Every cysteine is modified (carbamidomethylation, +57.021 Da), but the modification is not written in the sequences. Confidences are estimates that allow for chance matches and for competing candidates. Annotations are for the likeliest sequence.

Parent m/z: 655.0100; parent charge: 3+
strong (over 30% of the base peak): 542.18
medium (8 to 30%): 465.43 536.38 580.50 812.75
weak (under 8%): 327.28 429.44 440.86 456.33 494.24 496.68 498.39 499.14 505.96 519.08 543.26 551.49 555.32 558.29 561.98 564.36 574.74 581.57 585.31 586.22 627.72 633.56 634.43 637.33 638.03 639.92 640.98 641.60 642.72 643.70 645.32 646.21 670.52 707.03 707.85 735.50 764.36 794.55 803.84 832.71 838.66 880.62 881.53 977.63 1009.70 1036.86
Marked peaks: none
Call: unassigned
Neutral mass: 1962.008 Da

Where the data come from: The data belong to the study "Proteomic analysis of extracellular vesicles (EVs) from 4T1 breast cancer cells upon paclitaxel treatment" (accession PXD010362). Species: Mus musculus. Conditions of this sample: strain: 4T1; material: extracellular vesicles; treatment: vehicle (cremophor); time: 72 h; medium: EV-depleted medium with 5% FBS. Spectra from LTQ Orbitrap Elite. Fragment tolerance: 0.5 m/z.